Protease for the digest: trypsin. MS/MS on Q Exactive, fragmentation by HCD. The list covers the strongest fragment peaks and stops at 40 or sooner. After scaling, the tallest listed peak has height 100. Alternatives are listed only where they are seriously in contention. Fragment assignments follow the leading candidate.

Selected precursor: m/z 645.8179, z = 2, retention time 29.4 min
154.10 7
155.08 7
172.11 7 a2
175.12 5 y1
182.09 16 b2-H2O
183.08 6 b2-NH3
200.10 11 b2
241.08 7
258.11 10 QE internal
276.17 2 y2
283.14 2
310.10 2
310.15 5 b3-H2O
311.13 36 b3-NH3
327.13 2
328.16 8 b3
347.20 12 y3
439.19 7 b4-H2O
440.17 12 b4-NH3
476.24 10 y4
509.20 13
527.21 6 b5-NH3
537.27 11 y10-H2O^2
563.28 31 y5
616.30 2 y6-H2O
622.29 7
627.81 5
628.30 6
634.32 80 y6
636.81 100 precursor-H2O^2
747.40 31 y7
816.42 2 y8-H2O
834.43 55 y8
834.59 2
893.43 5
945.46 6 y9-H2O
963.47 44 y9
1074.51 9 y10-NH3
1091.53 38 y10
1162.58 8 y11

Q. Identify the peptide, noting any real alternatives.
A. QAQESIASEATR
ID confidence: 99%

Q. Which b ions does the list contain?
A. b2 and b3.

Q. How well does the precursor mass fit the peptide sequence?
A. The error is +0.1 ppm relative to the theoretical m/z of 645.8179.

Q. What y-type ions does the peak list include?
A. y1, y2, y3, y4, y5, y6, y7, y8, y9, y10 and y11.